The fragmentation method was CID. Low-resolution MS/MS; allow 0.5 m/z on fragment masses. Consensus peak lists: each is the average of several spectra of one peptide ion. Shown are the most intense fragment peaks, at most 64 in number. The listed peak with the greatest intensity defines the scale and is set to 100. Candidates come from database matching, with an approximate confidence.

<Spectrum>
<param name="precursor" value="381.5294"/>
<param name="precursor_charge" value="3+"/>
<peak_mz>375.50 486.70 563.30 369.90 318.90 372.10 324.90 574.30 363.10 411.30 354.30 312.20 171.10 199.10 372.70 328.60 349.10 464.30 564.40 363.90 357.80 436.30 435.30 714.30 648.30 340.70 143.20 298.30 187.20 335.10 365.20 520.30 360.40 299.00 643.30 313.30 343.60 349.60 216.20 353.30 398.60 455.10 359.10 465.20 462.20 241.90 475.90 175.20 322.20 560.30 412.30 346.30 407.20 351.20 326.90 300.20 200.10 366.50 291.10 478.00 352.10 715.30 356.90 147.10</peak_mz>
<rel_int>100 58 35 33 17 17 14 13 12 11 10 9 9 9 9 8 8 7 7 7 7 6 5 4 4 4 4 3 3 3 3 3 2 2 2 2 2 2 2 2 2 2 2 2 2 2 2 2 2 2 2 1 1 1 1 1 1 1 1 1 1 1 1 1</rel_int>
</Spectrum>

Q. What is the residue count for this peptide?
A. Peptide length = 10 residues.

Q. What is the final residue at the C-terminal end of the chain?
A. Arginine, i.e. R.

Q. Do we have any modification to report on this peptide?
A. Modified: yes (oxidation on M4).

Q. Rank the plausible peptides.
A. GLTM[Oxidation]QNAVHR
Reliability: 99%
Not ruled out: none close

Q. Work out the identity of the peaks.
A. 143.20 a2 | 171.10 b2 | 312.20 y2 | 324.90 y8+++ | 363.10 y6++ | 375.50 precursor-H2O+++ | 411.30 y3 | 412.30 y3 isotope | 436.30 y7++ | 464.30 y4-H2O | 465.20 y4-H2O isotope | 486.70 y8++ | 643.30 b6-H2O | 714.30 b7-H2O | 715.30 b7-H2O isotope

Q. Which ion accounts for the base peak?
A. m/z 375.50 is due to precursor-H2O+++, that is, the whole peptide after loss of water.

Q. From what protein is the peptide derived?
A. Fatty acid synthase subunit beta (fas1, Q9UUG0), residues 1855 to 1864.